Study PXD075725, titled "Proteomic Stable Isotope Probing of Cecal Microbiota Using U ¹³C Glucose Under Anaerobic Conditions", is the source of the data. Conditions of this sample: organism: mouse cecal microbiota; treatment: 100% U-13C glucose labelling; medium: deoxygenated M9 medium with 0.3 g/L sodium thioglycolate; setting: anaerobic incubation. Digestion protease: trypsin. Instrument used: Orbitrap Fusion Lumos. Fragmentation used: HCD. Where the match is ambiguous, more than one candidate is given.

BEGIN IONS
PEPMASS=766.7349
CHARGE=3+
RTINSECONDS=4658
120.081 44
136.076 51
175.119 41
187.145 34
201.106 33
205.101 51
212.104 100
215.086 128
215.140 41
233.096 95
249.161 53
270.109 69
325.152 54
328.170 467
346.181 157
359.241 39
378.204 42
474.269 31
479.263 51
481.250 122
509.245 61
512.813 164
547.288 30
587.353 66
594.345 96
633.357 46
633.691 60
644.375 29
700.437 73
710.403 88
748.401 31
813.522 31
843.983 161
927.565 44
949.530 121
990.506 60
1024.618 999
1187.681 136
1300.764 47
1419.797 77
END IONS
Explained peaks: 175.12 [y1 +R], 1419.80 [y12], 710.40 [y12++], 843.98 [y15++ +PGI], 949.53 [y17++ +PN], 270.11 [b3 +GDP]
Peptide call: GDPMPNPGIPESLNVLLHELR (probable)
Modifications: none | Molecular formula: C101H164N28O31S | Intensity explained: 14% | Backbone bonds with an ion: 5 of 20 | Precursor neutral mass: 2297.183 Da | Order not fixed by the main ion series: G1-P3, P5-N6, P7-I9, P10-L20
Likely interfering peptide: MTLYPNLIIDALR, charge 2, m/z 766.93; its peaks: 233.10 [b2], 346.18 [b3], 359.24 [y3], 474.27 [y4], 509.25 [b4], 587.35 [y5], 700.44 [y6], 813.52 [y7], 927.57 [y8], 1024.62 [y9], 1187.68 [y10], 1300.76 [y11]